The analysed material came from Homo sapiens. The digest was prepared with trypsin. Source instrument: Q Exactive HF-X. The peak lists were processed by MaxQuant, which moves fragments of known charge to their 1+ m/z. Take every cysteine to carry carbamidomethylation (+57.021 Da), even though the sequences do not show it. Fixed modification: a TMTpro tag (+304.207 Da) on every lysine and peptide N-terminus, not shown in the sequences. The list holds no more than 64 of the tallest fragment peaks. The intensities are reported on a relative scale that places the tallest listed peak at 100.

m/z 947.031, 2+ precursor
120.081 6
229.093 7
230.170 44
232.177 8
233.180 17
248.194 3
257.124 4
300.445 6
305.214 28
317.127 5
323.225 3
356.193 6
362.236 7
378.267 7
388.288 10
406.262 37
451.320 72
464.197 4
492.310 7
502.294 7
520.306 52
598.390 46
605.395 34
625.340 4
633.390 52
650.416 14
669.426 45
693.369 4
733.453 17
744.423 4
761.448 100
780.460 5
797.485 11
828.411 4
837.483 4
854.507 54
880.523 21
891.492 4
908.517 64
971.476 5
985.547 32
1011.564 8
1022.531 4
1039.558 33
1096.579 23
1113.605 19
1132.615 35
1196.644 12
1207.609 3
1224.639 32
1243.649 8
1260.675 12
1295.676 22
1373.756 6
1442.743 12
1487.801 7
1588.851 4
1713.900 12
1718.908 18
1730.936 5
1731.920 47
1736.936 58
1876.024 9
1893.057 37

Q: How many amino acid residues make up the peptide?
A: Its length is 11 residues.

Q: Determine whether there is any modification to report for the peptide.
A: No, none to report.

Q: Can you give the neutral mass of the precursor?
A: 1892.047 Da, which is the difference m/z − 1.00728 multiplied by 2.

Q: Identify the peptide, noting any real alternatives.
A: TNLQFMGQAFK
Match probability: 99%

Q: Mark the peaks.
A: 451.320 y1, 598.390 y2, 669.426 y3, 797.485 y4, 854.507 y5, 985.547 y6, 1132.615 y7, 1260.675 y8, 1373.756 y9, 1487.801 y10, 406.262 b1, 520.306 b2, 633.390 b3, 761.448 b4, 908.517 b5, 1039.558 b6, 1096.579 b7, 1224.639 b8, 1295.676 b9, 1442.743 b10, 780.460 y4-NH3, 837.483 y5-NH3, 1243.649 y8-NH3, 502.294 b2-H2O, 744.423 b4-NH3, 891.492 b5-NH3, 1022.531 b6-NH3, 1207.609 b8-NH3, 378.267 a1, 492.310 a2, 605.395 a3, 733.453 a4, 880.523 a5, 1011.564 a6, 1196.644 a8, 1893.057 precursor, 257.124 int. GQA, 317.127 int. MGQ, 356.193 int. NLQ, 464.197 int. QFMG, 120.081 immonium F, 305.214 intact tag